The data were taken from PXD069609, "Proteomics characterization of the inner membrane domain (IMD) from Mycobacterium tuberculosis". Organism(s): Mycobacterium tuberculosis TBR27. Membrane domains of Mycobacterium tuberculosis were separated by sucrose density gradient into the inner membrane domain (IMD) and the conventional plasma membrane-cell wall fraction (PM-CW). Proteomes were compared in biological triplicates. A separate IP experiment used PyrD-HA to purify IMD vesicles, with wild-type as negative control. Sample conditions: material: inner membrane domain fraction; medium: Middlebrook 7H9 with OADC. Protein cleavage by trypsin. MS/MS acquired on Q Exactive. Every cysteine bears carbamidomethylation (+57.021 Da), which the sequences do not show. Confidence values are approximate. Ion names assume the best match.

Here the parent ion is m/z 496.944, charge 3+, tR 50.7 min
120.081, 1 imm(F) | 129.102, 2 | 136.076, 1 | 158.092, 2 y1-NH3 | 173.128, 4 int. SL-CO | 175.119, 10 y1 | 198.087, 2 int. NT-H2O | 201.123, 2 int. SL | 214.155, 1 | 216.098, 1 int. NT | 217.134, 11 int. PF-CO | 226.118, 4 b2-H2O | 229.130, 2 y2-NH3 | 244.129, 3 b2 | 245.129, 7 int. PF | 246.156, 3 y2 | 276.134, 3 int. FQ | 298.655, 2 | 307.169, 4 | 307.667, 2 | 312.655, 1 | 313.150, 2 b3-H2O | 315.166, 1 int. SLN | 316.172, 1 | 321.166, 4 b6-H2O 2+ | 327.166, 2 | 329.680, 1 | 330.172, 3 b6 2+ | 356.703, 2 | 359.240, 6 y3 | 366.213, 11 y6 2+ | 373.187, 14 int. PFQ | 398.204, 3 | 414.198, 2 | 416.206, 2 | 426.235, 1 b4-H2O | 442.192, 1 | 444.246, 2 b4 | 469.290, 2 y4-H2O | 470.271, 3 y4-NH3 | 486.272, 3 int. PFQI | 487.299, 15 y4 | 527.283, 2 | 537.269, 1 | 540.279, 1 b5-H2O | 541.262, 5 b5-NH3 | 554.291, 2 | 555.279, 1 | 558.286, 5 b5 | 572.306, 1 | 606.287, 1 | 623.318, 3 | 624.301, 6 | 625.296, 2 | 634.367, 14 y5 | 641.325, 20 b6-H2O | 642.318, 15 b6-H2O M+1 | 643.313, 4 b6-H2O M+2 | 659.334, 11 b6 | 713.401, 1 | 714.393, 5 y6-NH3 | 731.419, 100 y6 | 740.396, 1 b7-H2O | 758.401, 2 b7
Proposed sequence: DKSLNTVPFQIAR - firm, 99%
Mods: none
Chemical formula: C66H109N19O20
Calculated monoisotopic mass: 1487.8096 Da
Intensity explained: 86%
Backbone bonds with an ion: 10 of 12
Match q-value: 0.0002
Protein match: Small ribosomal subunit protein uS4 (rpsD, P9WH35)
Position in protein: 142-154
Protein's organism: Mycobacterium tuberculosis
Measured neutral mass: 1487.810 Da
Order not fixed by the main ion series: D1-K2, S3-L4